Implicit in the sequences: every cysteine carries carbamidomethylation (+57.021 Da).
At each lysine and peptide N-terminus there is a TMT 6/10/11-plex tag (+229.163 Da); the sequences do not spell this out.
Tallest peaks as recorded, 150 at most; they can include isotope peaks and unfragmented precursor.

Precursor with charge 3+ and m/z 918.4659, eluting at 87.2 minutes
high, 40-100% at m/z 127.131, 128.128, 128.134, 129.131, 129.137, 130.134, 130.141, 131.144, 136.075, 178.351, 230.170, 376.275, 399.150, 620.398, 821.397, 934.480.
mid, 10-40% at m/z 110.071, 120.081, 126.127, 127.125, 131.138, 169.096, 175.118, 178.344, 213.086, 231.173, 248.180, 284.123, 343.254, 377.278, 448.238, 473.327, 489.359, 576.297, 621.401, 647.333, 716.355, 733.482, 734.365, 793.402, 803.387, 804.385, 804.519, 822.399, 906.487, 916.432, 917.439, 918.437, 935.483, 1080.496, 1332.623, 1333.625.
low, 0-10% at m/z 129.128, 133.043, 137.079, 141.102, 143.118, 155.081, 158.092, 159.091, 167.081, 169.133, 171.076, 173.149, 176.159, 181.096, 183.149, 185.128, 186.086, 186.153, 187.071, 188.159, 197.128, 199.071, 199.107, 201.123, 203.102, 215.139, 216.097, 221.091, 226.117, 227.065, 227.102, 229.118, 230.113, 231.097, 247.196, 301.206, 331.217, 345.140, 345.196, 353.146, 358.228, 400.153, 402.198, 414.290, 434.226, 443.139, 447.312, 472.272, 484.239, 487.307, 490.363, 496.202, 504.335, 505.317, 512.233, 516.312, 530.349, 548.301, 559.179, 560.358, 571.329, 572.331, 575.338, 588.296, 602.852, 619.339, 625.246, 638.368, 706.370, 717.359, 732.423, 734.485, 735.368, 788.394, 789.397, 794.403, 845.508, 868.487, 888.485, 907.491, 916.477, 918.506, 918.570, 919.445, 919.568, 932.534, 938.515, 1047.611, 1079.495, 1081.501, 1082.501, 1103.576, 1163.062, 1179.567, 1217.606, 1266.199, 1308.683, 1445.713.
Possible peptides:
- W[Dioxidation]QASSLPADDLCTENAIMLK: fairly confident, 90%
Modified residues: dioxidation on W1
Chemical formula: C113[13C]8H195N27[15N]2O39S2
Calculated monoisotopic mass: 2752.3817 Da
Precursor error: -2.1 ppm
Bond coverage: 15 of 19
Assigned peaks: 126.127: reporter ion, 127.125: reporter ion, 127.131: reporter ion, 128.128: reporter ion, 128.134: reporter ion, 129.128: reporter ion, 129.131: reporter ion, 129.137: reporter ion, 130.134: reporter ion, 130.141: reporter ion, 131.138: reporter ion, 131.144: reporter ion, 133.043: imm(C(cam)), 159.091: imm(W), 230.170: intact tag, 231.173: intact tag M+1, 284.123: internal PAD, 345.140: internal TEN, 376.275: y1, 377.278: y1 M+1, 399.150: internal PADD, 400.153: internal PADD M+1, 448.238: b1, 489.359: y2, 490.363: y2 M+1, 512.233: internal PADDL, 548.301: a2, 576.297: b2, 619.339: a3, 620.398: y3, 621.401: y3 M+1, 647.333: b3, 706.370: a4, 716.355: b4-18, 717.359: b4-18 M+1, 733.482: y4, 734.365: b4, 734.485: y4 M+1, 735.368: b4 M+1, 793.402: a5, 794.403: a5 M+1, 803.387: b5-18, 804.385: b5-18 M+1, 804.519: y5, 821.397: b5, 822.399: b5 M+1, 906.487: a6, 907.491: a6 M+1, 916.477: b6-18, 934.480: b6, 935.483: b6 M+1, 1047.611: y7, 1217.606: b9, 1308.683: y9, 1332.623: b10, 1333.625: b10 M+1, 1445.713: b11

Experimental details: Species in the dataset: Homo sapiens and Mus musculus. Experimental condition: material: patient-derived xenograft tumor; clinical group: ER-positive breast cancer; fraction: 04. Protein cleavage by trypsin. Instrument: LTQ Orbitrap (fragmentation by HCD).